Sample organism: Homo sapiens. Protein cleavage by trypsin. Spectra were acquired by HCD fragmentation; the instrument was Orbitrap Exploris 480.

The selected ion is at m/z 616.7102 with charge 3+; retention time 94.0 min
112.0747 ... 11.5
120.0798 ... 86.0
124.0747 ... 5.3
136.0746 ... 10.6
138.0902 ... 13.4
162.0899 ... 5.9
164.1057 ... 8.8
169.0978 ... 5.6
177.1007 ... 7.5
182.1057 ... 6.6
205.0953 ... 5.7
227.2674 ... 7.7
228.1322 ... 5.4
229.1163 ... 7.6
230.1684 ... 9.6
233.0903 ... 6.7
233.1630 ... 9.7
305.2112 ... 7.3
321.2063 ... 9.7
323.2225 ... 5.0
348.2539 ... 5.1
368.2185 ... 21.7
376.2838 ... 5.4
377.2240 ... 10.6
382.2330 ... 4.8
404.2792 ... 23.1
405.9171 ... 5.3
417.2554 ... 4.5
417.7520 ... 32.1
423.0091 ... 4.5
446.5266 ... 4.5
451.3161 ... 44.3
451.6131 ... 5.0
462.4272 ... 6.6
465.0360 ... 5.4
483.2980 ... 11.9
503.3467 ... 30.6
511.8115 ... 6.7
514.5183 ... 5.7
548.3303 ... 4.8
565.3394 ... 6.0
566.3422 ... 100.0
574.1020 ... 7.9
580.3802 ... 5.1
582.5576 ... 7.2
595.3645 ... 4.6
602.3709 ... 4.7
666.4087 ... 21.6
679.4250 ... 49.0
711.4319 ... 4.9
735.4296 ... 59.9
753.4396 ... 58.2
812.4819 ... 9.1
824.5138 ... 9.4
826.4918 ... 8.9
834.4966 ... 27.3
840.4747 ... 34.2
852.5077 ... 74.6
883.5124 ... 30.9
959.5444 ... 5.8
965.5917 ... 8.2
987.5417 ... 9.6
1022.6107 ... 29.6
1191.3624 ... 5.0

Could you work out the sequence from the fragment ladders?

Precursor m/z 616.7102 at 3+ works out to 1847.109 Da neutral mass.

For the y series, read from the C-terminus and start from water plus a proton (19.018):
y1 451.3161: +432.2983 = K(+304.21)
y2 566.3422: +115.0261 = D
y3 679.4250: +113.0828 = L/I
y4 826.4918: +147.0668 = F
y5 883.5124: +57.0206 = G
Remaining mass between the last y ion and MH+: 964.60 = a gap (residues unknown)

b ions: N-terminus first, starting mass one proton (1.007):
b1 404.2792: +403.2719 = V with the terminal +304.21
b2 503.3467: +99.0675 = V
b3 666.4087: +163.0620 = Y
b4 753.4396: +87.0309 = S
b5 852.5077: +99.0681 = V
b6 965.5917: +113.0840 = L/I
b7 1022.6107: +57.0190 = G

The assignment is (tmtpro)-VVYSVIGFIDK(tmtpro), and calculation gives its mass as 1847.105 Da. The mass differences alone cannot distinguish L from I.

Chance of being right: 99%
Interpreted peaks: y(1) 451.3161, y(2) 566.3422, y(3) 679.4250, y(4) 826.4918, y(5) 883.5124, y(7)²⁺ 548.3303, b(1) 404.2792, b(2) 503.3467, b(3) 666.4087, b(4) 753.4396, b(5) 852.5077, b(6) 965.5917, b(7) 1022.6107, b(4)-H2O 735.4296, b(5)-H2O 834.4966, a(1) 376.2838, a(5) 824.5138, GF-CO internal 177.1007, GF internal 205.0953, ID internal 229.1163, F immonium 120.0798, Y immonium 136.0746, whole tag 305.2112